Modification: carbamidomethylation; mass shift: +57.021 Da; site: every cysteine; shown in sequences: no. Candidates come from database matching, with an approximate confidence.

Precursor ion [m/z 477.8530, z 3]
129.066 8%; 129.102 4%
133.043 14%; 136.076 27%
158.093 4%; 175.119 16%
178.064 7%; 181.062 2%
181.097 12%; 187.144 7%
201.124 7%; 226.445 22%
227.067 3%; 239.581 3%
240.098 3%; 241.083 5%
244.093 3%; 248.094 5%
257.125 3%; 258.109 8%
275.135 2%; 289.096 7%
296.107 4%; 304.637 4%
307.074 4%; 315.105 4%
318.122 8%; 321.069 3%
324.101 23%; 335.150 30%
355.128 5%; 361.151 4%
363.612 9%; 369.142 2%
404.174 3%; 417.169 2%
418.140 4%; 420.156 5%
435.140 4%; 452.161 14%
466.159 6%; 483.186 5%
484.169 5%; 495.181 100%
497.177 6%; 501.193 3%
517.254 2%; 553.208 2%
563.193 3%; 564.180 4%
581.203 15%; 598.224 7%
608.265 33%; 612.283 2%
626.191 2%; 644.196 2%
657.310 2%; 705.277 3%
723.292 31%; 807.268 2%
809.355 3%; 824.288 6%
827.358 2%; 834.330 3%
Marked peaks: 175.119: y1 +R; 335.150: y2 +C; 495.181: y3 +C; 248.094: y3++; 608.265: y4 +L; 304.637: y4++; 723.292: y5 +D; 324.101: b2 +YC; 452.161: b3 +Q; 581.203: b4 +E; 824.288: b6 +QD; 158.093: y1-NH3; 318.122: y2-NH3; 239.581: y3-NH3++; 705.277: y5-H2O; 834.330: y6-NH3; 417.169: y6-H2O++; 563.193: b4-H2O; 564.180: b4-NH3; 807.268: b6-NH3; 296.107: a2; 553.208: a4; 240.098: QE-H2O internal; 244.093: QD internal; 258.109: QE internal; 289.096: CQ internal; 321.069: CC internal; 418.140: CQE internal; 501.193: QEQD internal; 133.043: C(cam) immonium; 136.076: Y immonium
Suggested sequence: YCQEQDLCCR, probability 0.99
PTMs: only the fixed ones
Elemental formula: C55H86N18O21S3
Share of listed intensity explained: 70%
Bond coverage: 8 of 9
Order not fixed by the main ion series: Y1-C2

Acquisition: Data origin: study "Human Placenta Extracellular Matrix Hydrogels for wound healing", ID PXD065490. Taxon: Homo sapiens. Conditions of this sample: material: decellularized placental extracellular matrix. Peptides were produced with trypsin as the protease. Mass spectrometer used: Orbitrap Exploris 480.